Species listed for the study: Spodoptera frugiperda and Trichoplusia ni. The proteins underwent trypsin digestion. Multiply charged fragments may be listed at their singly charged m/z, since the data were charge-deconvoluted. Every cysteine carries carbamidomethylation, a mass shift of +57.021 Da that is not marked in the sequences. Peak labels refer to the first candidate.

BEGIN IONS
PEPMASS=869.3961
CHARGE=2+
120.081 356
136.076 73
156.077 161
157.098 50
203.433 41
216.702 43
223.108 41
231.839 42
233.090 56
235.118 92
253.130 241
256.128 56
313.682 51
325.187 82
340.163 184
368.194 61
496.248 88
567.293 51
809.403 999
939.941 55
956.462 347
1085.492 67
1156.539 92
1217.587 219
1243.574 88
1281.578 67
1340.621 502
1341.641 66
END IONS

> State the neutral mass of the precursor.
The value is 1736.778 Da, the product of (m/z − 1.00728) and 2.

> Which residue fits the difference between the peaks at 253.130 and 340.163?
For a gap of 87.033, the match is serine (S), with residue mass 87.032.

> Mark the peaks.
156.08: y1
253.13: y2
340.16: y3
496.25: y5
567.29: y6
956.46: y10
1085.49: y11
1156.54: y12
1243.57: y13
1340.62: y14
235.12: y2-H2O
233.09: b2-H2O
1281.58: b13-H2O
223.11: a2
157.10: internal-GV
256.13: internal-PSA
120.08: imm. F
136.08: imm. Y

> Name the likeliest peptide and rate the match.
YSFPSAEGGFQAGVSPH
Probability: 0.99

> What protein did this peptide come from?
Ubiquitin carboxyl-terminal hydrolase (LOC113501723, A0A7E5WEZ2, Trichoplusia ni), residues 387 to 403.

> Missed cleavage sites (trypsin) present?
It has none.

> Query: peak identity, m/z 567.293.
That peak, m/z 567.293, is y6: the last 6 residues (AGVSPH), charge 1+.

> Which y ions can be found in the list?
y1, y2, y3, y5, y6, y10, y11, y12, y13 and y14.